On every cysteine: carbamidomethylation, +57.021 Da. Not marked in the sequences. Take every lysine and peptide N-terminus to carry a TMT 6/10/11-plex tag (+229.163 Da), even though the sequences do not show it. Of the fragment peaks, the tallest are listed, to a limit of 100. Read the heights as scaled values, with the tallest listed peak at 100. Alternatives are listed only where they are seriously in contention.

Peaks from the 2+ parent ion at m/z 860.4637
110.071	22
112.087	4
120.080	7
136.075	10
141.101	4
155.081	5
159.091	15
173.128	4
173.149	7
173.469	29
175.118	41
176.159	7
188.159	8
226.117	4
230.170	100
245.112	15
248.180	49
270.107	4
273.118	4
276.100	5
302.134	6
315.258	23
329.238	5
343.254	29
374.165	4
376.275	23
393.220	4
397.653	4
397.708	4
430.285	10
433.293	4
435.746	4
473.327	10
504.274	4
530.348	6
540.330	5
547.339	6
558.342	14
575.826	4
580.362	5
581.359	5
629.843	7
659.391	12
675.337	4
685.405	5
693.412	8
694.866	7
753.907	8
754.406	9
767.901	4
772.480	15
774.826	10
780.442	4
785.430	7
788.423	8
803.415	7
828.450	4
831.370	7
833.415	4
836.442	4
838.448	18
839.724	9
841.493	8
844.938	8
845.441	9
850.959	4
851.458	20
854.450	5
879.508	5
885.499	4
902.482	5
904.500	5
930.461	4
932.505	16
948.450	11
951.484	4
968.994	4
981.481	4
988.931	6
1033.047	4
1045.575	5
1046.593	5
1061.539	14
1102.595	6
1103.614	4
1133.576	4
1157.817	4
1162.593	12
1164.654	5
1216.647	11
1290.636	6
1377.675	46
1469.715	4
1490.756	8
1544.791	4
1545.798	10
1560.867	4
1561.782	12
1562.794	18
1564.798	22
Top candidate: ISQTLCLGNLTDR (confident, 99%)
Modified residues: only the fixed ones
Elemental formula: C69[13C]4H127N20[15N]O24S
Theoretical neutral mass: 1718.9188 Da
Backbone bonds with an ion: 10 of 12
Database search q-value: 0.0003
Protein match: Vacuolar protein sorting-associated protein 29 (CTHT_0002370, G0RZB5)
Residues whose order the peaks leave open: L10-D12
What each peak is:
112.087,immonium R-NH3
175.118,y1
230.170,tag ion
273.118,y2-NH3
315.258,a1
343.254,b1
374.165,y3-NH3
430.285,b2
504.274,y4
530.348,a3
540.330,b3-H2O
558.342,b3
659.391,b4
675.337,y6
772.480,b5
788.423,y7
851.458,parent-H2O++
930.461,y8-H2O
932.505,b6
948.450,y8
1045.575,b7
1061.539,y9
1102.595,b8
1162.593,y10
1216.647,b9
1290.636,y11
1377.675,y12
1545.798,b12

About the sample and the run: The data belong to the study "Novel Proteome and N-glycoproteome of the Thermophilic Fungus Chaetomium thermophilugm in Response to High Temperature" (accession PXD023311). The sample derives from Thermochaetoides thermophila. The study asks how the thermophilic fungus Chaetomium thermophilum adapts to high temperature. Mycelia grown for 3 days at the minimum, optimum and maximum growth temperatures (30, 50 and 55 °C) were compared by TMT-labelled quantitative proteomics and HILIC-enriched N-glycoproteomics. The sample: strain: CGMCC 3.17990; material: mycelium; medium: CCM medium; time: 3 days growth; temperature: 30, 50 and 55 °C mixed in one TMT set; fraction: 18. The peptides come from proteins digested with trypsin. Precursors were fragmented using HCD; instrument: Q Exactive Plus.